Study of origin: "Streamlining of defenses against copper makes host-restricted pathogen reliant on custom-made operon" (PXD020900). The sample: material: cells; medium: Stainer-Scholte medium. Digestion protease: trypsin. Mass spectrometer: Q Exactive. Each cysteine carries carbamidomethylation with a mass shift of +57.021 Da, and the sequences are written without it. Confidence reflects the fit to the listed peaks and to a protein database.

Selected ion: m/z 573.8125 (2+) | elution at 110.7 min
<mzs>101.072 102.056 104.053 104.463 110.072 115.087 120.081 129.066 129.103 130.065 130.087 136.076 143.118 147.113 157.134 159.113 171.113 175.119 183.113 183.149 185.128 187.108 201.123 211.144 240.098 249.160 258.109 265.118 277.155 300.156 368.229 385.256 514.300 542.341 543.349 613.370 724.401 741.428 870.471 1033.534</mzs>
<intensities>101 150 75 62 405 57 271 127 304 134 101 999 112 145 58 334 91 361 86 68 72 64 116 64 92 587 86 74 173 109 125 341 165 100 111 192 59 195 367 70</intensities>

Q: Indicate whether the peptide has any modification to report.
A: No.

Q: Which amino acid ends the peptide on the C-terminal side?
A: It is arginine (R).

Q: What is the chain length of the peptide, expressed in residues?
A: 9 residues long.

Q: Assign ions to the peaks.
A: 175.119 y(1) +R, 385.256 y(3) +PL, 514.300 y(4) +E, 613.370 y(5) +V, 741.428 y(6) +Q, 870.471 y(7) +E, 1033.534 y(8) +Y, 277.155 b(2) +LY, 368.229 y(3)-NH3, 724.401 y(6)-NH3, 249.160 a(2), 183.149 int PL-CO, 211.144 int PL, 240.098 int EQ-H2O, 258.109 int EQ, 101.072 imm Q, 102.056 imm E, 136.076 imm Y

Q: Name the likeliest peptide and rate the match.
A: LYEQVEPLR, 99%

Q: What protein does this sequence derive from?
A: FCD domain protein (L490_4309, A0ABR4RID4), residues 156 to 164.